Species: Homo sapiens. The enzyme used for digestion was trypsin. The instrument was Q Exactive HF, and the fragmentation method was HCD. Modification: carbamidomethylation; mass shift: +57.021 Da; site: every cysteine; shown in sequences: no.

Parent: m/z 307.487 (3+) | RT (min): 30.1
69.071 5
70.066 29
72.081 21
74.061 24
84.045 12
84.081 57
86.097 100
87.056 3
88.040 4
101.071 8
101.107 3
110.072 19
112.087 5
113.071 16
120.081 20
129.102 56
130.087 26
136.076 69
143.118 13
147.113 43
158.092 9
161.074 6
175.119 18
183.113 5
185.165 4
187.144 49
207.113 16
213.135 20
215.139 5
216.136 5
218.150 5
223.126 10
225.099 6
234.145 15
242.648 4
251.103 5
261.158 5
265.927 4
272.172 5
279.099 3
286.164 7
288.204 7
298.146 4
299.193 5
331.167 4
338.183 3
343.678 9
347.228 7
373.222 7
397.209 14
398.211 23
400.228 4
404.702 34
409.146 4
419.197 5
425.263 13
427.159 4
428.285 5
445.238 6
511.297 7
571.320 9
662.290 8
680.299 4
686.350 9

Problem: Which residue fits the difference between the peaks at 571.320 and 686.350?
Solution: That is a gap of 115.030, so it matches aspartate (D) (residue mass 115.027).

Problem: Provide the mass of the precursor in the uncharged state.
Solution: From (m/z − 1.00728) × 3 we get 919.439 Da.

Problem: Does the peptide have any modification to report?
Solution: No reportable modification.

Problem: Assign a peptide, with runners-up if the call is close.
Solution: AYDSHSLK [0.95]

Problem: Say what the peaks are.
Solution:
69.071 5 ?
70.066 29 ?
72.081 21 ?
74.061 24 y1^2
84.045 12 ?
84.081 57 immonium K-NH3
86.097 100 immonium L/I
87.056 3 ?
88.040 4 immonium D
101.071 8 ?
101.107 3 immonium K
110.072 19 immonium H
112.087 5 ?
113.071 16 ?
120.081 20 ?
129.102 56 y1-H2O
130.087 26 y1-NH3
136.076 69 immonium Y
143.118 13 ?
147.113 43 y1
158.092 9 ?
161.074 6 ?
175.119 18 ?
183.113 5 ?
185.165 4 ?
187.144 49 ?
207.113 16 a2
213.135 20 ?
215.139 5 ?
216.136 5 ?
218.150 5 ?
223.126 10 ?
225.099 6 ?
234.145 15 ?
242.648 4 y4^2
251.103 5 ?
261.158 5 ?
265.927 4 ?
272.172 5 ?
279.099 3 ?
286.164 7 y5^2
288.204 7 ?
298.146 4 ?
299.193 5 ?
331.167 4 ?
338.183 3 internal HSL
343.678 9 y6^2
347.228 7 y3
373.222 7 ?
397.209 14 ?
398.211 23 ?
400.228 4 ?
404.702 34 ?
409.146 4 ?
419.197 5 ?
425.263 13 ?
427.159 4 internal DSHS
428.285 5 ?
445.238 6 ?
511.297 7 ?
571.320 9 y5
662.290 8 ?
680.299 4 ?
686.350 9 y6

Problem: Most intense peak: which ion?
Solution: Peak m/z 86.097 -> immonium L/I: the immonium ion of leucine or isoleucine.